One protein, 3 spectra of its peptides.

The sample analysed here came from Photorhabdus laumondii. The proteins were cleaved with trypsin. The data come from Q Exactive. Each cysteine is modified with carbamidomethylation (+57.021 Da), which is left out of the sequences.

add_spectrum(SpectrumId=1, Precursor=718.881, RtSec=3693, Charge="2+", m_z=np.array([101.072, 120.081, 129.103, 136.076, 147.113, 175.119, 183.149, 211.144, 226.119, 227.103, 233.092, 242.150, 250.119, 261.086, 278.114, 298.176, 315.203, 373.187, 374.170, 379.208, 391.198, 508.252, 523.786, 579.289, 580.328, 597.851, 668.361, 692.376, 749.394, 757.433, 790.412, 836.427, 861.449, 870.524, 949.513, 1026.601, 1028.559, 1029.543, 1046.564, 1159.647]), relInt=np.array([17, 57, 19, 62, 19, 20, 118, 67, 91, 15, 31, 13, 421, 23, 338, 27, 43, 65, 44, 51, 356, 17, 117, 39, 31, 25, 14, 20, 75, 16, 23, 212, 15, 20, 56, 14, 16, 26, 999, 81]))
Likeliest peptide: NYLPISGLAEFGR
Confidence: 99%
Assigned peaks: 1046.564 = y(10), 250.119 = a(2), 391.198 = b(3), 278.114 = b(2), 836.427 = y(8), 183.149 = internal LP-CO, 523.786 = y(10)++, 1159.647 = y(11), 749.394 = y(7), 211.144 = internal LP, 373.187 = b(3)-H2O, 136.076 = Imm-Y, 120.081 = Imm-F, 949.513 = y(9), 379.208 = y(3), 374.170 = b(3)-NH3, 579.289 = y(5), 580.328 = y(11)++, 298.176 = internal PIS, 1029.543 = y(10)-NH3, 261.086 = b(2)-NH3, 692.376 = y(6), 175.119 = y(1), 508.252 = y(4), 1028.559 = y(10)-H2O
Likely co-fragmented peptide: AGLNEINLPELQAGSSIMPAK, 3+, precursor 718.38. Ions: 147.113 = y(1), 242.150 = b(3), 315.203 = y(3), 790.412 = y(8), 861.449 = y(9)

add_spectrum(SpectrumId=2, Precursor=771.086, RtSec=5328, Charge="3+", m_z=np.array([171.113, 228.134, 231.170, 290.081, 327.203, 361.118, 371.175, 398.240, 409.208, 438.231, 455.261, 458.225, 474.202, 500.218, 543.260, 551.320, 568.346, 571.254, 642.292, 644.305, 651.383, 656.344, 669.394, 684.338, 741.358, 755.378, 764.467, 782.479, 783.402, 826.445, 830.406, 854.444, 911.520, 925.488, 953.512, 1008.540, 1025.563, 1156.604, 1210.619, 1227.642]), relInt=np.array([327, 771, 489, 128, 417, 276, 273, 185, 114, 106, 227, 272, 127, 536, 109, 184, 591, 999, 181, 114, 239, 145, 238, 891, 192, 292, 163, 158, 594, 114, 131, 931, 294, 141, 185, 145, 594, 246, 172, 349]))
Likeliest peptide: INVAGLTLENMAPLCEAIVAVL
Confidence: 99%
Assigned peaks: 571.254 = internal PLCEA, 684.338 = internal PLCEAI, 228.134 = b(2), 1025.563 = b(10), 568.346 = b(6), 500.218 = internal PLCE, 231.170 = y(2), 327.203 = b(3), 1227.642 = b(12), 171.113 = internal VA, 911.520 = b(9), 361.118 = internal CEA, 371.175 = internal PLC, 458.225 = internal TLEN, 1156.604 = b(11), 651.383 = b(7)-H2O, 669.394 = b(7), 455.261 = b(5), 398.240 = b(4), 551.320 = b(6)-NH3, 1210.619 = b(12)-NH3, 764.467 = b(8)-H2O, 782.479 = b(8), 1008.540 = b(10)-NH3, 290.081 = internal CE, 474.202 = internal LCEA, 438.231 = b(5)-NH3

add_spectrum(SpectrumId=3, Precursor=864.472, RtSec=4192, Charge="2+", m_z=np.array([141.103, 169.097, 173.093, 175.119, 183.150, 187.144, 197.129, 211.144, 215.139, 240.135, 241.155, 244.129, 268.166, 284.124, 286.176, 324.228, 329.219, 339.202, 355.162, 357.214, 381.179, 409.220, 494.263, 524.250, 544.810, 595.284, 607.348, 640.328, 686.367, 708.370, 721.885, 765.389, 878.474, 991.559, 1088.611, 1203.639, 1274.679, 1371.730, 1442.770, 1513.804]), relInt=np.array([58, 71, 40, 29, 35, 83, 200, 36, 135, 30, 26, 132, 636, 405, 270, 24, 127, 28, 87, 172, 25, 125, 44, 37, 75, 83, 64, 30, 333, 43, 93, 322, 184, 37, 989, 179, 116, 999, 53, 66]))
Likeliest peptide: ITAAPADPILGLADSFR
Confidence: 99%
Assigned peaks: 1371.730 = y(13), 1088.611 = y(10), 268.166 = b(3)-H2O, 284.124 = internal PAD, 686.367 = y(13)++, 765.389 = y(7), 286.176 = b(3), 197.129 = b(2)-H2O, 878.474 = y(8), 1203.639 = y(11), 357.214 = b(4), 215.139 = b(2), 244.129 = internal TAA, 329.219 = a(4), 409.220 = y(3), 1274.679 = y(12), 721.885 = y(14)++, 355.162 = internal APAD, 187.144 = a(2), 595.284 = y(5), 544.810 = y(10)++, 169.097 = internal AP, 1513.804 = y(15), 607.348 = internal PADPIL, 141.103 = internal AP-CO, 1442.770 = y(14), 494.263 = internal PADPI, 708.370 = y(6), 173.093 = internal TA, 524.250 = y(4), 991.559 = y(9), 211.144 = internal PI, 183.150 = internal PI-CO, 240.135 = internal AAP, 640.328 = b(7), 175.119 = y(1), 339.202 = b(4)-H2O, 381.179 = internal PADP, 324.228 = internal PIL

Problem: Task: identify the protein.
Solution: Aminotransferase (GPY51_00350, A0A6L9JIC2).

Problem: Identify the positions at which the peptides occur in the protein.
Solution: ITAAPADPILGLADSFR (5-21), NYLPISGLAEFGR (64-76), INVAGLTLENMAPLCEAIVAVL (375-396).

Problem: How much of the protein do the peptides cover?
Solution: Sequence coverage: 52/396 residues, 13%.